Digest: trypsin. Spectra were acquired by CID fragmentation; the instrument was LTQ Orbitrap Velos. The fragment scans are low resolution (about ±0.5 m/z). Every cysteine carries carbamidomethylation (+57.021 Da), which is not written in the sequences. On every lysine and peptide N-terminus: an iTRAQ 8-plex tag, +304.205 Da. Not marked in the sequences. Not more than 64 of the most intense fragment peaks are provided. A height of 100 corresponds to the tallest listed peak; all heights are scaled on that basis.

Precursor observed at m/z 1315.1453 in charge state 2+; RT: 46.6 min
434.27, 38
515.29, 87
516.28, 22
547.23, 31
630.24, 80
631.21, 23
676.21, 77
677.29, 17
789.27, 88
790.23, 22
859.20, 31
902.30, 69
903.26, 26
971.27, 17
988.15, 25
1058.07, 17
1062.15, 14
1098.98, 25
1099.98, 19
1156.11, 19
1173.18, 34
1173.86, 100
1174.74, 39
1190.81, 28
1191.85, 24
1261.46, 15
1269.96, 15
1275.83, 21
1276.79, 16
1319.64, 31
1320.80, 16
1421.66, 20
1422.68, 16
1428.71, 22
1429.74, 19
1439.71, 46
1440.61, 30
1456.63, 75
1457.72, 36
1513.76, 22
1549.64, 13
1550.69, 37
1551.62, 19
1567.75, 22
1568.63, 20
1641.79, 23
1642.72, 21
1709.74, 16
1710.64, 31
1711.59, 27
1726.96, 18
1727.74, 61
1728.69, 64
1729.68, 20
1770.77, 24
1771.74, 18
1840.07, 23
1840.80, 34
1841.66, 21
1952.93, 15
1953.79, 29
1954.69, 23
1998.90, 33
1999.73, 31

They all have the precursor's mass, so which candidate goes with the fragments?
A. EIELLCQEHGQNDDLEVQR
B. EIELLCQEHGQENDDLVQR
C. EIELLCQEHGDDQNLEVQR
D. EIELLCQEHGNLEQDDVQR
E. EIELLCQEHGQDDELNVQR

B, namely EIELLCQEHGQENDDLVQR.

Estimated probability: 0.99
Labelled peaks: 434.27 -> b1, 515.29 -> y4, 516.28 -> y4+i, 547.23 -> b2, 630.24 -> y5, 631.21 -> y5+i, 676.21 -> b3, 677.29 -> b3+i, 789.27 -> b4, 790.23 -> b4+i, 859.20 -> y7, 902.30 -> b5, 903.26 -> b5+i, 971.27 -> y8-NH3, 988.15 -> y8, 1058.07 -> b15(2+), 1173.18 -> y10, 1319.64 -> b8, 1320.80 -> b8+i, 1428.71 -> a9, 1439.71 -> y12, 1440.61 -> y12+i, 1456.63 -> b9, 1457.72 -> b9+i, 1513.76 -> b10, 1549.64 -> y13-H2O, 1567.75 -> y13, 1568.63 -> y13+i, 1641.79 -> b11, 1642.72 -> b11+i, 1727.74 -> y14, 1728.69 -> y14+i, 1770.77 -> b12, 1771.74 -> b12+i, 1840.80 -> y15, 1841.66 -> y15+i, 1953.79 -> y16, 1954.69 -> y16+i